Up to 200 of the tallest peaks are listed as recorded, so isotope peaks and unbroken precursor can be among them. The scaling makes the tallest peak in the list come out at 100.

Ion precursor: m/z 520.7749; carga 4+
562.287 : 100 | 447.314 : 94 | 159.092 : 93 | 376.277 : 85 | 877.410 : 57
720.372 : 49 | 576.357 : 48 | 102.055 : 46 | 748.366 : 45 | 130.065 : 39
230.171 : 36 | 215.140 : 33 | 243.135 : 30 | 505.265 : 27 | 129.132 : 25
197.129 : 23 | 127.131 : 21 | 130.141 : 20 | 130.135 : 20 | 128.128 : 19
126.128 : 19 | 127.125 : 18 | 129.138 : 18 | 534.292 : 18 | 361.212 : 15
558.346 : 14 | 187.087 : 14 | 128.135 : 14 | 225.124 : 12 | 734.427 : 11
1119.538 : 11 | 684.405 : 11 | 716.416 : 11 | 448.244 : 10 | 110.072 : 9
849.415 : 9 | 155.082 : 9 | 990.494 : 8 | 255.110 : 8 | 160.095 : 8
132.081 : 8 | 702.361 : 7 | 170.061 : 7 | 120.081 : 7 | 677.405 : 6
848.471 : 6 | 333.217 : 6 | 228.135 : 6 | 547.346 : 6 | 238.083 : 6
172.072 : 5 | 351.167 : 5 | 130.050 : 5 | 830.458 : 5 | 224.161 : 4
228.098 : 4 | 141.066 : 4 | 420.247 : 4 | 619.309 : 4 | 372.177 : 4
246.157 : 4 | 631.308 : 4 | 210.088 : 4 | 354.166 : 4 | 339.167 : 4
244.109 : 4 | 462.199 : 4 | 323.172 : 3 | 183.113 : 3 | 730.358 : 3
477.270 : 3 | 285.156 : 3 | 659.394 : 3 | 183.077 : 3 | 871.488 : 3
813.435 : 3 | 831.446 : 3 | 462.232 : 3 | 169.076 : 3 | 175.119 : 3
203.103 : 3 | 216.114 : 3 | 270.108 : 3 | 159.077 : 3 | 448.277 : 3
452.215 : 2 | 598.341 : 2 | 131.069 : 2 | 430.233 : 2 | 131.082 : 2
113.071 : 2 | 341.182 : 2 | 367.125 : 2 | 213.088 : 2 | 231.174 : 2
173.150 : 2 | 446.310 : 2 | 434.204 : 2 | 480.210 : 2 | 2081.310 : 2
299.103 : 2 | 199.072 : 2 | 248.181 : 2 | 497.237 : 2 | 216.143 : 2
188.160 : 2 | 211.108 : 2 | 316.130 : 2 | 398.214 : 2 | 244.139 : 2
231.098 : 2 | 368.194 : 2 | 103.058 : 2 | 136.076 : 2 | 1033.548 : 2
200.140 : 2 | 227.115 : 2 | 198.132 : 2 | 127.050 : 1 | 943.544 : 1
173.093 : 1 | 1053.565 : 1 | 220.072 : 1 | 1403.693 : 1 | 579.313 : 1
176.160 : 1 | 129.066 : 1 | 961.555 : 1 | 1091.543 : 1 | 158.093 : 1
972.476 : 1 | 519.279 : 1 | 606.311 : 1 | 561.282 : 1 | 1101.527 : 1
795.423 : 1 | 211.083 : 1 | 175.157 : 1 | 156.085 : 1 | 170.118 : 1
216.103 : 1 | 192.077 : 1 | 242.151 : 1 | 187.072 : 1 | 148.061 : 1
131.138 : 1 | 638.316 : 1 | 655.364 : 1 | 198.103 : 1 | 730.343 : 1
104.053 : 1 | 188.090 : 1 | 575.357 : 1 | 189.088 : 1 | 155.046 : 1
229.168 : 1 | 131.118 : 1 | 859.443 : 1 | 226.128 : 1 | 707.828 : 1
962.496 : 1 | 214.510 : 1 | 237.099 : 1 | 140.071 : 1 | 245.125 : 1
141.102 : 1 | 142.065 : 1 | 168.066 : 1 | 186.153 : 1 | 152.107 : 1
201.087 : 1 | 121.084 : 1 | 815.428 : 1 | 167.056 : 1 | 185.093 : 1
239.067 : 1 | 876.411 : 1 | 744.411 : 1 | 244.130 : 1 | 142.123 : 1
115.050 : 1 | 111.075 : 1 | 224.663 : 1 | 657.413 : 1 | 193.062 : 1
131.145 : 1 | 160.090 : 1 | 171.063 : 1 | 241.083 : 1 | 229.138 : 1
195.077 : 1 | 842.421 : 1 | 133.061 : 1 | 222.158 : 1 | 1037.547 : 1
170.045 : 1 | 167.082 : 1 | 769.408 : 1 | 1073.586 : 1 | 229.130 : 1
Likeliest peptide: [+229.1629]-MSGGWELELNGTEAK[+229.1629]
Est. probability: 99%
Chemical formula: C85[13C]8H148N20[15N]2O29S
Share of listed intensity explained: 79%
Bond coverage: 14 of 14
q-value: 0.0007
Organism: Homo sapiens
Observed mass: 2079.070 Da
Residues whose order the peaks leave open: none
Assigned peaks: 102.055 -> immonium E | 103.058 -> immonium E M+1 | 104.053 -> immonium M | 115.050 -> internal GG | 126.128 -> reporter | 127.125 -> reporter | 127.131 -> reporter | 128.128 -> reporter | 128.135 -> reporter | 129.132 -> reporter | 129.138 -> reporter | 130.135 -> reporter | 130.141 -> reporter | 131.082 -> internal GT-28 | 131.138 -> reporter | 131.145 -> reporter | 141.066 -> internal GT-18 | 159.077 -> internal GT | 159.092 -> immonium W | 160.095 -> immonium W M+1 | 172.072 -> internal NG | 173.093 -> internal EA-28 | 183.077 -> internal EA-18 | 200.140 -> internal LN-28 | 201.087 -> internal EA | 203.103 -> internal TE-28 | 213.088 -> internal TE-18 | 215.140 -> internal EL-28 | 216.114 -> internal GW-28 | 216.143 -> internal EL-28 M+1 | 224.161 -> y2^2+ | 224.663 -> y2^2+ M+1 | 225.124 -> internal EL-18 | 226.128 -> internal EL-18 M+1 | 228.135 -> internal LN | 229.138 -> internal LN M+1 | 230.171 -> intact tag | 231.098 -> internal TE | 231.174 -> intact tag M+1 | 243.135 -> internal EL | 244.109 -> internal GW | 244.139 -> internal EL M+1 | 285.156 -> internal LNG | 316.130 -> internal WE | 333.217 -> a1 | 354.166 -> internal ELE-18 | 361.212 -> b1 | 372.177 -> internal ELE | 376.277 -> y1 | 420.247 -> a2 | 430.233 -> b2-18 | 447.314 -> y2 | 448.244 -> b2 | 477.270 -> a3 | 505.265 -> b3 | 534.292 -> a4 | 558.346 -> y3-18 | 562.287 -> b4 | 576.357 -> y3 | 659.394 -> y4-18 | 677.405 -> y4 | 716.416 -> y5-18 | 720.372 -> a5 | 730.358 -> b5-18 | 734.427 -> y5 | 748.366 -> b5 | 830.458 -> y6-18 | 831.446 -> y6-17 | 848.471 -> y6 | 849.415 -> a6 | 877.410 -> b6 | 943.544 -> y7-18 | 961.555 -> y7 | 962.496 -> a7 | 972.476 -> b7-18 | 990.494 -> b7 | 1091.543 -> a8 | 1101.527 -> b8-18 | 1119.538 -> b8 | 1403.693 -> b11

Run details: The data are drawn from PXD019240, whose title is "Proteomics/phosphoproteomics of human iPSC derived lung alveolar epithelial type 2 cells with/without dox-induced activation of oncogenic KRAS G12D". This sample is of Homo sapiens origin. Experimental condition: strain: iPSC line with NKX2-1 GFP and SFTPC tdTomato reporters; material: iPSC-derived alveolar epithelial type 2 cells; genotype: doxycycline-inducible KRAS G12D in AAVS1; extract: whole proteome; tmt mix: doxycycline vs vehicle. Protease: trypsin. These spectra were measured on Q Exactive HF-X. Fragment m/z values are singly charged equivalents where a charge could be assigned, and as recorded otherwise.